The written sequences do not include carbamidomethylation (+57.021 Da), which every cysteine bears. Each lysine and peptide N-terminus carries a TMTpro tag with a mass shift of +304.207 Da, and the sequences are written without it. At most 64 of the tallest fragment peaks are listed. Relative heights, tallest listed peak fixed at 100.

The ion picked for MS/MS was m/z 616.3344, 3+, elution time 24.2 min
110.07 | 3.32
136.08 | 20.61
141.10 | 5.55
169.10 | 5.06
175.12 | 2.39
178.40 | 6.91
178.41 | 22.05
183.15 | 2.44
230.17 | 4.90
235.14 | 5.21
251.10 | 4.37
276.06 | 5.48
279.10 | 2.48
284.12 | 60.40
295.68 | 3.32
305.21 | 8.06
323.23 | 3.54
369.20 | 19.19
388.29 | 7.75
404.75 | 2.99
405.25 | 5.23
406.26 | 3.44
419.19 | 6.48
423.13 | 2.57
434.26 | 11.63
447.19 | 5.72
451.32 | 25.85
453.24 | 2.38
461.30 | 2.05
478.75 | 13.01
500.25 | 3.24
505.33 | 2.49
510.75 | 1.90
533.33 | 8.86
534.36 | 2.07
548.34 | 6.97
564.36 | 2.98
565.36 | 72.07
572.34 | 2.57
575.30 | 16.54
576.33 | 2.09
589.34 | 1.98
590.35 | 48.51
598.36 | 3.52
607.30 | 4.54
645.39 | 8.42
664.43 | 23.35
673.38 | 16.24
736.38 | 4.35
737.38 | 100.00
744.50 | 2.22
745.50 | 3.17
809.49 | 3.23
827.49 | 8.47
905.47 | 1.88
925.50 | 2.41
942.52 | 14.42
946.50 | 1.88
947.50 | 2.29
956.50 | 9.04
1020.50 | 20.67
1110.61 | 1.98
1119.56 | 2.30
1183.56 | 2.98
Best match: EVGM(ox)PADYVNK
P(correct): 99%
Lower-ranked matches: nothing close
Mods: oxidation on M4
Chemical formula: C69[13C]14H133N15[15N]4O25S
Calculated mass: 1845.9792 Da
Mass error: +1.2 ppm
Protein: Cullin-5 (CUL5, Q93034)
Species: Homo sapiens
Neutral mass: 1845.981 Da
Order not shown by the fragments: P5-A6
Fragment matches:
y1: 451.32
y2: 565.36
y3: 664.43
y4: 827.49
y5: 942.52
y7: 1110.61
b1: 434.26
b2: 533.33
b3: 590.35
b4: 737.38
b6: 905.47
b7: 1020.50
b8: 1183.56
y2-NH3: 548.34
y5-NH3: 925.50
b3-H2O: 572.34
b4-CH4SO: 673.38
b7-CH4SO: 956.50
b8-CH4SO: 1119.56
a1: 406.26
a2: 505.33
int. PA-CO: 141.10
int. PA: 169.10
int. DY-CO: 251.10
int. DY: 279.10
int. PAD: 284.12
int. PADY: 447.19
immonium Y: 136.08
cleaved tag: 305.21

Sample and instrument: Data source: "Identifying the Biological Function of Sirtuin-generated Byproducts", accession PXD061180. Organism: Homo sapiens. The protease used was trypsin. Note that the data were acquired on Orbitrap Fusion Lumos with HCD fragmentation.